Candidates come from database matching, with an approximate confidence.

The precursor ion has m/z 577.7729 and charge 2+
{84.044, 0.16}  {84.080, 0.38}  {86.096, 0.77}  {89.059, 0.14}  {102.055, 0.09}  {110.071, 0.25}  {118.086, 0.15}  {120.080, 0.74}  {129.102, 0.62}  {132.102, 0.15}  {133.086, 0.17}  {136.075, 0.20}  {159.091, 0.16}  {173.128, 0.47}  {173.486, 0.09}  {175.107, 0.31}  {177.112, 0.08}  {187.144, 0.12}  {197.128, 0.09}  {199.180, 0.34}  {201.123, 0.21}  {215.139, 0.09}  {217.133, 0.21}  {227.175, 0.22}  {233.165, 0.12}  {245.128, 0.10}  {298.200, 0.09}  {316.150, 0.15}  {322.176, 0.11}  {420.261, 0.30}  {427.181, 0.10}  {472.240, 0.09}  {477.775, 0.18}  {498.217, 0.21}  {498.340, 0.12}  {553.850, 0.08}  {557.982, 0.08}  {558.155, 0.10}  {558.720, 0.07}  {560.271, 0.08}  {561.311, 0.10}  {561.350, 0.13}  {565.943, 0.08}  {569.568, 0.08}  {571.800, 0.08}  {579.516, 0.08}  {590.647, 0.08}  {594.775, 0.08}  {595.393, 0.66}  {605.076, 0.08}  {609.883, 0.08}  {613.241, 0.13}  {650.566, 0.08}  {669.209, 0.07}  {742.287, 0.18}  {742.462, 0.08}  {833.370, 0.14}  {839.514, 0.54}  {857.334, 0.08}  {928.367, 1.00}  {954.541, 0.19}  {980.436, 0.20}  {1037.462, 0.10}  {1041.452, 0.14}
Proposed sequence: FIDEEQAFGV
Confidence: strong, 90%
PTMs: none | Chemical formula: C53H75N11O18 | Calculated mass: 1153.5292 Da | Mass error: +1.8 ppm | Cleavages seen: 3 of 9 | Order not fixed by the main ion series: F1-A7
Peak identities: 84.044 = immonium E-H2O | 86.096 = immonium L/I | 102.055 = immonium E | 118.086 = y1 | 120.080 = immonium F | 175.107 = y2 | 233.165 = a2 | 322.176 = y3 | 833.370 = b7 | 980.436 = b8 | 1037.462 = b9

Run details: The analysed material came from Homo sapiens. Experimental condition: run type: fraction series; strain: SK-N-MC expressing HLA-A*02:01; material: cells; health: Ewing sarcoma; treatment: interferon gamma; dose: 100 IU/mL; time: 24 h; extract: HLA class I peptides (bb7.2 immunoprecipitation); fraction: 3. A protease was not used on the sample before the peptides were measured. Spectra were recorded on Orbitrap Fusion using HCD fragmentation.